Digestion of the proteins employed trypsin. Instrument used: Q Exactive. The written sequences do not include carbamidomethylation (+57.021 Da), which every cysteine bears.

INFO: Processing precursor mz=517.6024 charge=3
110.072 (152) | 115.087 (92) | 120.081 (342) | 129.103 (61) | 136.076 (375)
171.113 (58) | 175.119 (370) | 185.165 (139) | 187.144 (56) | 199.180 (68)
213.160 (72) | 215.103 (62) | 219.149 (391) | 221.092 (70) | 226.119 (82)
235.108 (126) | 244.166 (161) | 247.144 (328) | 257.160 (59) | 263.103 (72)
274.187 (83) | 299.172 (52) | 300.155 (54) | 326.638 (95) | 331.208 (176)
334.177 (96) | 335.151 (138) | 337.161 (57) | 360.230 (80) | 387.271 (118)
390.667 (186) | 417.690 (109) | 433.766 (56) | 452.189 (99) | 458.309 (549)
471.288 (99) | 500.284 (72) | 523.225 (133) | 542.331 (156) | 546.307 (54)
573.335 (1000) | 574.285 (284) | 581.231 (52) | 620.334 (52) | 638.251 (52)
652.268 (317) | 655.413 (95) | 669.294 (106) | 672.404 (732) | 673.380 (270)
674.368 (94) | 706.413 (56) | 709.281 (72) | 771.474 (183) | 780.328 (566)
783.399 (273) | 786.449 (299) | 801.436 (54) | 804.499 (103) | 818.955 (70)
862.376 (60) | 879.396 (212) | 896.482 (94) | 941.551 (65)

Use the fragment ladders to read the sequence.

Neutral precursor mass: 1549.785 Da, from m/z 517.6024 at charge 3+.

y-ion ladder, read starting at the C-terminus, from H2O plus a proton (19.018):
y1 175.119: +156.101 = R
y2 274.187: +99.068 = V
y3 387.271: +113.084 = L/I
y4 458.309: +71.038 = A
y5 573.335: +115.026 = D
y6 672.404: +99.069 = V
y7 771.474: +99.070 = V
Subtract the last y ion from the whole peptide (MH+): 779.32 = a gap, not read here

b series, read from the N-terminus, beginning at a proton (1.007):
b 337.161: +336.154 = a gap, not read here
b 452.189: +115.028 = D
b 523.225: +71.036 = A
b 652.268: +129.043 = E
b 780.328: +128.060 = Q
b 879.396: +99.068 = V

Together the steps give [336.154]DAEQVVDALVR, with each open stretch written as its mass. Any L could be I.

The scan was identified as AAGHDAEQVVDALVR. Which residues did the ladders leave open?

336.154 = AAGH (calculated 336.155)
Whole peptide: calculated 1549.785 Da, measured 1549.785.

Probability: 99%
What each peak is:
110.07	H immonium
115.09	a2
175.12	y1
185.17	internal-LV-CO
213.16	internal-LV
215.10	internal-VD
257.16	y2-NH3
274.19	y2
300.16	internal-DAL
326.64	b7(2+)
337.16	b4
387.27	y3
390.67	b8(2+)
452.19	b5
458.31	y4
523.23	b6
573.34	y5
652.27	b7
672.40	y6
771.47	y7
780.33	b8
862.38	b9-NH3
879.40	b9